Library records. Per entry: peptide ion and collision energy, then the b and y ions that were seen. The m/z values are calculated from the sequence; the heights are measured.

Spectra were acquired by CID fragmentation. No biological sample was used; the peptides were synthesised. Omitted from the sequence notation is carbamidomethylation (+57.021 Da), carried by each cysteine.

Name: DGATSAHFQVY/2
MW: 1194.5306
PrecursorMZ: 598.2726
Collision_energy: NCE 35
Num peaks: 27
173.06 1 b_2
182.08 10 y_1
244.09 3 b_3
281.15 12 y_2
345.14 3 b_4
347.17 1 y_5(2+)
394.17 1 b_8(2+)
409.21 1 y_3
426.21 1 y_7(2+)
432.17 1 b_5
458.20 10 b_9(2+)
476.73 2 y_8(2+)
503.21 1 b_6
507.74 100 b_10(2+)
512.25 2 y_9(2+)
540.76 1 y_10(2+)
556.28 2 y_4
640.27 2 b_7
693.34 2 y_5
764.37 3 y_6
787.34 2 b_8
851.40 6 y_7
915.40 43 b_9
952.45 7 y_8
1014.46 64 b_10
1023.49 1 y_9
1080.51 1 y_10

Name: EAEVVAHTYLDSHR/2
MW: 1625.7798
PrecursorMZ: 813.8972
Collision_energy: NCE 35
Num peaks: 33
312.18 9 y_2
330.13 9 b_3
399.21 56 y_3
419.21 1 b_8(2+)
429.20 10 b_4
446.22 1 y_7(2+)
514.24 20 y_4
514.75 20 y_8(2+)
528.27 6 b_5
550.27 9 y_9(2+)
557.28 1 b_10(2+)
599.80 19 y_10(2+)
627.32 17 y_5
649.34 19 y_11(2+)
658.31 1 b_12(2+)
713.86 12 y_12(2+)
726.84 2 b_13(2+)
736.36 19 b_7
749.38 15 y_13(2+)
790.38 39 y_6
837.41 12 b_8
891.43 66 y_7
1000.47 5 b_9
1028.49 96 y_8
1099.53 100 y_9
1113.56 9 b_10
1198.60 35 y_10
1228.58 41 b_11
1297.66 5 y_11
1315.62 2 b_12
1426.71 1 y_12
1452.68 7 b_13
1497.74 1 y_13

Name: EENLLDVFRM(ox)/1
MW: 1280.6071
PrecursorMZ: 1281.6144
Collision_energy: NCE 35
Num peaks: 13
469.22 5 y_3
486.22 1 b_4
568.29 91 y_4
599.30 3 b_5
683.32 9 y_5
714.33 1 b_6
796.40 13 y_6
813.40 9 b_7
909.49 5 y_7
960.47 9 b_8
1023.53 68 y_8
1116.57 100 b_9
1152.57 40 y_9

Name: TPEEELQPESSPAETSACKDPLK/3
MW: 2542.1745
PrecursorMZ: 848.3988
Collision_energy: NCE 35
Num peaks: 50
260.20 1 y_2
328.15 3 b_3
357.25 25 y_3
416.22 1 y_7(2+)
457.19 5 b_4
472.28 5 y_4
510.26 2 y_9(2+)
574.78 2 y_10(2+)
586.24 12 b_5
600.37 3 y_5
610.30 2 y_11(2+)
658.83 16 y_12(2+)
699.32 17 b_6
702.35 9 y_13(2+)
745.86 16 y_14(2+)
760.40 6 y_6
810.38 19 y_15(2+)
827.38 55 b_7
831.44 36 y_7
858.91 100 y_16(2+)
918.47 6 y_8
922.94 23 y_17(2+)
924.43 12 b_8
979.48 29 y_18(2+)
1019.52 9 y_9
1036.46 5 b_19(2+)
1044.00 22 y_19(2+)
1053.47 4 b_9
1093.97 30 b_20(2+)
1108.52 15 y_20(2+)
1140.51 2 b_10
1142.50 1 b_21(2+)
1148.56 2 y_10
1173.04 16 y_21(2+)
1199.04 3 b_22(2+)
1219.60 1 y_11
1221.57 2 y_22(2+)
1227.54 2 b_11
1316.65 8 y_12
1324.59 1 b_12
1395.63 1 b_13
1403.68 1 y_13
1490.72 2 y_14
1524.67 1 b_14
1619.76 1 y_15
1625.72 1 b_15
1712.75 1 b_16
1716.81 1 y_16
1783.79 1 b_17
1943.82 1 b_18

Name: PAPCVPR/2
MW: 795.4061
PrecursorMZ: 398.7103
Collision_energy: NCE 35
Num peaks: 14
169.10 16 b_2
175.12 1 y_1
266.14 1 y_4(2+)
266.15 1 b_3
272.17 1 y_2
314.67 100 y_5(2+)
350.18 4 y_6(2+)
371.24 1 y_3
426.18 1 b_4
525.25 1 b_5
531.27 1 y_4
622.30 1 b_6
628.32 61 y_5
699.36 2 y_6

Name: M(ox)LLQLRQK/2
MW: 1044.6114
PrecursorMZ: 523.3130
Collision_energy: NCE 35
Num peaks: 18
147.11 1 y_1
261.13 40 b_2
272.68 1 y_4(2+)
275.17 8 y_2
336.71 2 y_5(2+)
374.21 66 b_3
386.23 3 b_6(2+)
393.25 37 y_6(2+)
431.27 41 y_3
450.26 18 b_7(2+)
502.27 24 b_4
544.36 62 y_4
615.35 14 b_5
672.42 100 y_5
771.45 28 b_6
785.50 91 y_6
898.58 5 y_7
899.51 30 b_7

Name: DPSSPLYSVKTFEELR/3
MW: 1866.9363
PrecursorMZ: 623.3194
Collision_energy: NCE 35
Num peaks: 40
175.12 1 y_1
209.13 1 y_3(2+)
213.09 6 b_2
288.20 5 y_2
300.12 4 b_3
347.18 1 y_5(2+)
387.15 5 b_4
397.71 1 y_6(2+)
417.25 2 y_3
461.75 1 y_7(2+)
484.20 1 b_5
511.29 2 y_8(2+)
537.78 1 b_10(2+)
554.80 7 y_9(2+)
588.30 2 b_11(2+)
597.29 2 b_6
636.34 7 y_10(2+)
661.83 1 b_12(2+)
692.88 7 y_11(2+)
693.36 7 y_5
726.36 1 b_13(2+)
741.40 100 y_12(2+)
760.35 2 b_7
784.92 48 y_13(2+)
790.88 3 b_14(2+)
794.40 5 y_6
828.44 81 y_14(2+)
847.38 1 b_8
847.42 1 b_15(2+)
876.96 1 y_15(2+)
922.50 1 y_7
946.45 1 b_9
1021.57 1 y_8
1074.55 1 b_10
1108.60 1 y_9
1175.59 1 b_11
1271.66 1 y_10
1322.66 1 b_12
1384.75 1 y_11
1481.80 1 y_12

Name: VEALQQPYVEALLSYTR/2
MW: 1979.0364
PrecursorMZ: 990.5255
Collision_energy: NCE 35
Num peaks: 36
276.17 1 y_2
300.16 3 b_3
413.24 3 b_4
439.23 4 y_3
526.26 16 y_4
526.29 16 y_9(2+)
541.30 7 b_5
639.35 12 y_5
656.35 1 y_11(2+)
669.36 18 b_6
720.38 2 y_12(2+)
752.43 6 y_6
766.41 1 b_7
784.41 4 y_13(2+)
823.47 8 y_7
840.95 5 y_14(2+)
876.47 8 y_15(2+)
929.47 3 b_8
940.99 1 y_16(2+)
952.51 16 y_8
1028.54 5 b_9
1051.58 5 y_9
1157.58 3 b_10
1214.64 4 y_10
1228.62 2 b_11
1311.69 100 y_11
1341.70 5 b_12
1439.75 26 y_12
1454.79 7 b_13
1541.82 2 b_14
1567.81 7 y_13
1680.90 1 y_14
1704.88 1 b_15
1751.93 1 y_15
1805.93 1 b_16
1880.98 1 y_16

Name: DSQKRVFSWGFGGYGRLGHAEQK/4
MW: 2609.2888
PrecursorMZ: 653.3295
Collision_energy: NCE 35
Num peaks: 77
203.07 1 b_2
204.77 1 y_5(3+)
205.78 1 b_5(3+)
230.11 2 b_4(2+)
238.13 1 y_4(2+)
261.48 1 y_7(3+)
275.17 7 y_2
287.82 1 b_7(3+)
308.16 2 b_5(2+)
313.51 2 y_8(3+)
331.12 2 b_3
335.17 1 y_6(2+)
357.70 3 b_6(2+)
404.21 3 y_3
405.88 1 y_11(3+)
431.23 4 b_7(2+)
459.22 3 b_4
465.90 4 b_12(3+)
475.25 6 y_4
498.27 3 y_9(2+)
539.26 6 b_14(3+)
554.94 4 y_15(3+)
558.27 3 b_15(3+)
567.79 11 b_9(2+)
579.80 9 y_10(2+)
583.95 5 y_16(3+)
596.30 17 b_10(2+)
608.32 19 y_11(2+)
610.30 21 b_16(3+)
612.31 10 y_5
632.98 18 y_17(3+)
636.83 48 y_12(2+)
648.00 1 b_17(3+)
666.00 7 y_18(3+)
667.00 4 b_18(3+)
669.83 11 b_11(2+)
698.34 8 b_12(2+)
710.36 35 y_13(2+)
712.69 24 b_19(3+)
714.39 6 b_6
718.03 25 y_19(3+)
736.37 18 b_20(3+)
738.87 54 y_14(2+)
760.73 19 y_20(3+)
779.38 100 b_21(3+)
782.42 7 y_7
803.42 19 y_21(3+)
808.39 8 b_14(2+)
822.07 37 b_22(3+)
831.91 30 y_15(2+)
832.43 30 y_22(3+)
836.90 6 b_15(2+)
861.46 8 b_7
875.43 15 y_16(2+)
914.95 6 b_16(2+)
938.52 2 y_8
948.49 5 b_8
948.96 5 y_17(2+)
971.49 2 b_17(2+)
995.54 2 y_9
998.49 7 y_18(2+)
1068.53 4 b_19(2+)
1076.55 1 y_19(2+)
1104.05 1 b_20(2+)
1134.57 3 b_9
1140.59 1 y_20(2+)
1158.60 1 y_10
1168.57 2 b_21(2+)
1191.59 2 b_10
1204.62 1 y_21(2+)
1215.62 1 y_11
1248.14 1 y_22(2+)
1272.64 1 y_12
1338.66 1 b_11
1395.68 1 b_12
1419.71 1 y_13
1476.73 1 y_14

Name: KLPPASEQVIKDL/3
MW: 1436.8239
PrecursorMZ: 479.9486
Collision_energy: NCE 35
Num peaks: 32
170.12 1 b_3(2+)
188.12 1 y_3(2+)
242.19 5 b_2
244.66 1 y_4(2+)
247.13 7 y_2
254.17 1 b_5(2+)
294.19 2 y_5(2+)
297.68 1 b_6(2+)
339.24 2 b_3
358.22 3 y_6(2+)
362.21 2 b_7(2+)
375.22 7 y_3
422.74 2 y_7(2+)
426.23 8 b_8(2+)
436.29 14 b_4
488.31 16 y_4
507.33 2 b_5
532.31 6 b_10(2+)
550.30 1 y_10(2+)
587.38 7 y_5
594.36 1 b_6
596.36 15 b_11(2+)
598.83 6 y_11(2+)
653.87 100 b_12(2+)
715.43 3 y_6
723.40 3 b_7
844.48 1 y_7
851.46 2 b_8
931.51 1 y_8
950.53 1 b_9
1002.55 1 y_9
1063.61 2 b_10

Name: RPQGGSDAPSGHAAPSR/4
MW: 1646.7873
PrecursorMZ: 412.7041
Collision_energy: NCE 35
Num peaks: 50
175.12 1 y_1
180.11 1 y_3(2+)
191.61 1 b_3(2+)
215.62 1 y_4(2+)
220.12 1 b_4(2+)
232.46 1 y_7(3+)
248.63 2 b_5(2+)
251.14 1 y_5(2+)
254.16 14 b_2
261.47 1 y_8(3+)
262.15 1 y_2
292.15 5 b_6(2+)
293.82 74 y_9(3+)
317.50 6 y_10(3+)
319.67 1 y_6(2+)
348.18 2 y_7(2+)
349.66 9 b_7(2+)
355.84 3 y_11(3+)
359.20 2 y_3
382.22 2 b_3
383.18 1 b_12(3+)
384.85 1 y_12(3+)
385.18 52 b_8(2+)
391.70 9 y_8(2+)
403.86 92 y_13(3+)
406.86 1 b_13(3+)
422.87 1 y_14(3+)
430.24 1 y_4
430.54 1 b_14(3+)
433.71 1 b_9(2+)
439.24 1 b_4
440.23 100 y_9(2+)
465.55 13 y_15(3+)
475.74 9 y_10(2+)
477.23 1 b_10(2+)
491.90 1 b_16(3+)
496.26 2 b_5
497.90 1 y_16(3+)
501.28 1 y_5
533.26 10 y_11(2+)
576.77 4 y_12(2+)
583.29 2 b_6
605.28 1 y_13(2+)
633.79 2 y_14(2+)
638.34 1 y_6
645.30 1 b_14(2+)
695.36 1 y_7
698.32 3 b_7
769.36 6 b_8
782.39 1 y_8